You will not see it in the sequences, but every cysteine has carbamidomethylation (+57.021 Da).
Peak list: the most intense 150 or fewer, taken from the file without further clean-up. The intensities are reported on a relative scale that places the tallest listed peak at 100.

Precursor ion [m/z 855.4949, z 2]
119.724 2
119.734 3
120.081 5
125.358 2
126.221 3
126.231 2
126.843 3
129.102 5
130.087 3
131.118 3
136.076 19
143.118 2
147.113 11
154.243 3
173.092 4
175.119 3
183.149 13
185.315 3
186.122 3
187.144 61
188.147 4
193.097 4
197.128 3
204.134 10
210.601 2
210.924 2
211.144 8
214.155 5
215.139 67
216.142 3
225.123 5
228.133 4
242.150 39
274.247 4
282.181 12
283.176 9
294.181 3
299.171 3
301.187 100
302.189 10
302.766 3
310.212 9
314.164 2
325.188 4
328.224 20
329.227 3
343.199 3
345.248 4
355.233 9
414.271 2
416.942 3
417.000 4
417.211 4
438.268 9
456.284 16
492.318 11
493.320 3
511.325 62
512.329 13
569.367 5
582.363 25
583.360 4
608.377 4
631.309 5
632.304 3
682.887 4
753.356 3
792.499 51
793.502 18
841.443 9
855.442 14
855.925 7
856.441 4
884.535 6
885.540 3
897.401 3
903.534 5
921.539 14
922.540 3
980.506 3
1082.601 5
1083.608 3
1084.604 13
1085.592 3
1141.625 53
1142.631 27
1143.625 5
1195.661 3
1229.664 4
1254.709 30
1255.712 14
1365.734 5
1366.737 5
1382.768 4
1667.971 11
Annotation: 147.113 [y1] | 204.134 [y2] | 301.187 [y3] | 414.271 [y4] | 511.325 [y5] | 582.363 [y6] | 792.499 [y8] | 921.539 [y9] | 1084.604 [y10] | 1141.625 [y11] | 1254.709 [y12] | 1382.768 [y13] | 215.139 [b2] | 328.224 [b3] | 456.284 [b4] | 569.367 [b5] | 129.102 [y1-H2O] | 130.087 [y1-NH3] | 186.122 [y2-H2O] | 283.176 [y3-H2O] | 903.534 [y9-H2O] | 1365.734 [y13-NH3] | 682.887 [y13-H2O²⁺] | 197.128 [b2-H2O] | 310.212 [b3-H2O] | 438.268 [b4-H2O] | 608.377 [b6-H2O] | 187.144 [a2] | 183.149 [int(PI-CO)] | 211.144 [int(PI)] | 214.155 [int(IQ-CO)] | 242.150 [int(IQ)] | 282.181 [int(PIA)] | 299.171 [int(QLG)] | 355.233 [int(LIQ)] | 492.318 [int(PIAPL)] | 136.076 [Y immonium] | 188.147 [a2 13C] | 216.142 [b2 13C] | 302.189 [y3 13C] | 329.227 [b3 13C] | 493.320 [int(PIAPL) 13C] | 512.329 [y5 13C] | 793.502 [y8 13C] | 922.540 [y9 13C] | 1142.631 [y11 13C] | 1143.625 [y11 13C2] | 1255.712 [y12 13C] | 1366.737 [y13-NH3 13C]
Matches: {"TLIQLGYEPIAPLPGK": "99%"}
Mods: none
Elemental formula: C81H132N18O22
Error: -0.6 ppm
Explained intensity: 82%
Cleavages seen: 13 of 15
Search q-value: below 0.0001
Protein match: LD43650p (Mtch, Q9V3Y4)
Location: 39-54
Organism: Drosophila melanogaster
Measured neutral mass: 1708.975 Da

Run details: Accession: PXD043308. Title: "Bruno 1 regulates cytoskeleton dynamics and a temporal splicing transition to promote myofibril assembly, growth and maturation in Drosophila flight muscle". The sample originates from Drosophila melanogaster. The sample: material: flight muscle. The proteins were cleaved with trypsin. Instrument: Q Exactive HF, HCD.